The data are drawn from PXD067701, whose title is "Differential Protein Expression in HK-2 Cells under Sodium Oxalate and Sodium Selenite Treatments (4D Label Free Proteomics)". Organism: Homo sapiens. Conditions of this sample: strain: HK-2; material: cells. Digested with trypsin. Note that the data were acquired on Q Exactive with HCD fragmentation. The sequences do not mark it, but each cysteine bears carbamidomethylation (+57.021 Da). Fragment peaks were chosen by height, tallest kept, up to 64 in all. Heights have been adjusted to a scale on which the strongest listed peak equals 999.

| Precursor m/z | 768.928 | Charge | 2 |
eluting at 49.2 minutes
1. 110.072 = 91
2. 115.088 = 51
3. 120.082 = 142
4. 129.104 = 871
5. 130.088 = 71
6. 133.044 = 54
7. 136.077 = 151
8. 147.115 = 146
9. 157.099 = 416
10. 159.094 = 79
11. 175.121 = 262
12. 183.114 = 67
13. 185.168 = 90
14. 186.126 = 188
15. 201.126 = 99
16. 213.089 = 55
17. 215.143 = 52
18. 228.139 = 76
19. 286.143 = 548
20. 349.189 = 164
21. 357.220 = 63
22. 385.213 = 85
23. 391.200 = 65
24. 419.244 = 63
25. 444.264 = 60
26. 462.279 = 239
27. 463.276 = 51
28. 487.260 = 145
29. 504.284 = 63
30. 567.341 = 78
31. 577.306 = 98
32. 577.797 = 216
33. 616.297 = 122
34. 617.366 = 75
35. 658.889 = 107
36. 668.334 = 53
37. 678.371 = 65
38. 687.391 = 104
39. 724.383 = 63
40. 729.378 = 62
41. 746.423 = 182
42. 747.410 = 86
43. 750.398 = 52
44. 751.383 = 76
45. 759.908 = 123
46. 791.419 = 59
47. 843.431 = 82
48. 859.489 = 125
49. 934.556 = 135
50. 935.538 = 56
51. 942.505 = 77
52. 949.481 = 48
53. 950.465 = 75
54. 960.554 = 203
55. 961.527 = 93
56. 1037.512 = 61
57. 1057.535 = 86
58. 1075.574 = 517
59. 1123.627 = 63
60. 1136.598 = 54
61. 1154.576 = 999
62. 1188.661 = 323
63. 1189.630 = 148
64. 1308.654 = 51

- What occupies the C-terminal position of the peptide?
  Arginine (R)

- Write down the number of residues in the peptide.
  Residues: 13.

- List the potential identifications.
  YGKIDTIEIITDR, 99%

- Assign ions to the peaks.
  Y immonium at 136.077, y1+ at 175.121, b3+ at 349.189, y3+ at 391.200, b4-H2O+ at 444.264, b4+ at 462.279, y4-NH3+ at 487.260, y4+ at 504.284, b5+ at 577.306, y5+ at 617.366, y11++ at 658.889, y12-H2O++ at 678.371, y12++ at 687.391, y6-NH3+ at 729.378, y6+ at 746.423, precursor-H2O++ at 759.908, b7+ at 791.419, y7+ at 859.489, y8+ at 960.554, y9+ at 1075.574, y10+ at 1188.661

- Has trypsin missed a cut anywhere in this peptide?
  The chain stayed uncut after K3, which makes 1.

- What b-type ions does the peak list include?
  b3, b4, b5 and b7.

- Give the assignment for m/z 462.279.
  Identity of m/z 462.279: b4+ - the first 4 residues (YGKI), charge 1+.

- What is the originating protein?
  Heterogeneous nuclear ribonucleoproteins A2/B1 (HNRNPA2B1, P22626), residues 135 to 147.